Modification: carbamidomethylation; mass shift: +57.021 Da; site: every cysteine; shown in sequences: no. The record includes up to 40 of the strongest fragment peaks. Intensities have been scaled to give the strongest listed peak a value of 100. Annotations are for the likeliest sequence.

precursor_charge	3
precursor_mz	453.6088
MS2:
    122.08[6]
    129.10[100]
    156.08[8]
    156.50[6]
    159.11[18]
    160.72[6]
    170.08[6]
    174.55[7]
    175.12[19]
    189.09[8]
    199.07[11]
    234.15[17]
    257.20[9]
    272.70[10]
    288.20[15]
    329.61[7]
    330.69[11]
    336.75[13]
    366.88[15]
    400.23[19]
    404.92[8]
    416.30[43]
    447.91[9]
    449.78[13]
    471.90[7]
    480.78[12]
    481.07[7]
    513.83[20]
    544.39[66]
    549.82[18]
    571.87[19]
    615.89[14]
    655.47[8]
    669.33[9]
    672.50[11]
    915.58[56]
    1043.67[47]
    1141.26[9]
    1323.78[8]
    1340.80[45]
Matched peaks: y4 = 544.39; y7 = 915.58; y8 = 1043.67; y3 = 416.30; y8-17^2 = 513.83; y1 = 175.12; y9^2 = 571.87; y2 = 288.20; y5^2 = 336.75; y7-17^2 = 449.78; y5 = 672.50; b2-18 = 199.07; y4^2 = 272.70; int KK = 257.20; b6-18 = 669.33; y5-17 = 655.47; a2 = 189.09
First choice: ESVKNEKKKLR - very strong, 99%
Modifications: none | Elemental formula: C58H107N19O18 | Cleavages seen: 8 of 10 | Protein: Glucosidase 2 subunit beta (CELE_ZK1307.8, G5EC87) | Observed mass: 1357.805 Da | Peptide ends: one end was not made by the enzyme

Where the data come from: Sample: Caenorhabditis elegans. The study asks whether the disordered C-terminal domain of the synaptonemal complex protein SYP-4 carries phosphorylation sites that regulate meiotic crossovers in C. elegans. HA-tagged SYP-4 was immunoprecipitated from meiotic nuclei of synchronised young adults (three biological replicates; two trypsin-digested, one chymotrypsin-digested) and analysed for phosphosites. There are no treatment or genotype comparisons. Recorded for this sample: strain: syp-4::ha(ie29); gfp::cosa-1(meIs8); genotype: HA-tagged SYP-4, GFP-tagged COSA-1; material: meiotic nuclei from germline; time: young adult (48 hours after L1); medium: peptone-enriched nematode growth medium with E. coli OP50; treatment: bait: anti-HA antibody (SYP-4::HA); extract: anti-HA immunoprecipitation, in-gel digestion. Proteins were cut into peptides with chymotrypsin.